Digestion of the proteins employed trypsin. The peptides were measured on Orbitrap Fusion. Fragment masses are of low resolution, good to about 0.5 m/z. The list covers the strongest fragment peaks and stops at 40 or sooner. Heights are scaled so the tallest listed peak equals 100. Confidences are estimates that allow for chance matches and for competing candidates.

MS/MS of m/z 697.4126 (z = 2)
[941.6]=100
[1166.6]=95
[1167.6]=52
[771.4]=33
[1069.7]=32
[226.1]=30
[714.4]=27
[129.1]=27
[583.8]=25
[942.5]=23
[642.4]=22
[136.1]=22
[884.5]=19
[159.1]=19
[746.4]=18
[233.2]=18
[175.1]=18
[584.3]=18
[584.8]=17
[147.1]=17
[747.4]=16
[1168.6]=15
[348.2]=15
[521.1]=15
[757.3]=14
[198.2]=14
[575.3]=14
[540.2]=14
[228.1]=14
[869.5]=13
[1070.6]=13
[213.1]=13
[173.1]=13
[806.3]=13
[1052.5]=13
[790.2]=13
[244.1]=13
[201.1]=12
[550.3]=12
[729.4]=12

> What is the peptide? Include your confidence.
VQPQGIEIQIIR, confident

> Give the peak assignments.
175.1  y1
228.1  b2
583.8  y10^2+
642.4  y5
771.4  y6
884.5  y7
941.6  y8
942.5  y8 iso1
1069.7  y9
1070.6  y9 iso1
1166.6  y10
1167.6  y10 iso1

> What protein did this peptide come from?
histidine kinase (Tery_4155, Q10X62), residues 285 to 296.

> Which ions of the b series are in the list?
b2.

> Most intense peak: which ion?
Peak m/z 941.6 -> y8: the last 8 residues (GIEIQIIR), charge 1+.

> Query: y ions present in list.
y1, y5, y6, y7, y8, y9 and y10.